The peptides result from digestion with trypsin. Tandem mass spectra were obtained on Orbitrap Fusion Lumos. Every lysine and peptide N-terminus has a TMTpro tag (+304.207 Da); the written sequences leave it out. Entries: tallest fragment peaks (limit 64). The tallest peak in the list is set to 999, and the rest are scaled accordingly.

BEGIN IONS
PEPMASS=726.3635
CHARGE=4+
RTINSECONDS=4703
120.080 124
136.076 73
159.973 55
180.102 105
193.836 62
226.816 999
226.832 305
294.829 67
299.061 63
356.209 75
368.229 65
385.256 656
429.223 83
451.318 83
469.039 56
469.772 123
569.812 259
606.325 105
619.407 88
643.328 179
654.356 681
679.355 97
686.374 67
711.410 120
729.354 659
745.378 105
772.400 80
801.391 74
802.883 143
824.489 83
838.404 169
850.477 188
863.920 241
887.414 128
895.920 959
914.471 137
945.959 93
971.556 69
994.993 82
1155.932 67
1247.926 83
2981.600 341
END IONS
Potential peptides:
#1 ATPHINAEM(ox)GDFADVVLM(ox)PGDPLR (99%)
Mods: oxidation on M9 and oxidation on M18
Elemental formula: C120[13C]7H201N31[15N]2O40S2
Precursor error: -2.6 ppm
Matched intensity: 59%
Backbone bonds with an ion: 13 of 23
Annotation: 385.26: y3, 654.36: y6, 801.39: y7, 914.47: y8, 711.41: b4, 356.21: b4++, 824.49: b5, 469.77: b6++, 569.81: b8++, 643.33: b9++, 729.35: b11++, 802.88: b12++, 838.40: b13++, 895.92: b14++, 994.99: b16++, 368.23: y3-NH3, 850.48: y8-CH4SO, 887.41: b14-NH3++, 120.08: imm. F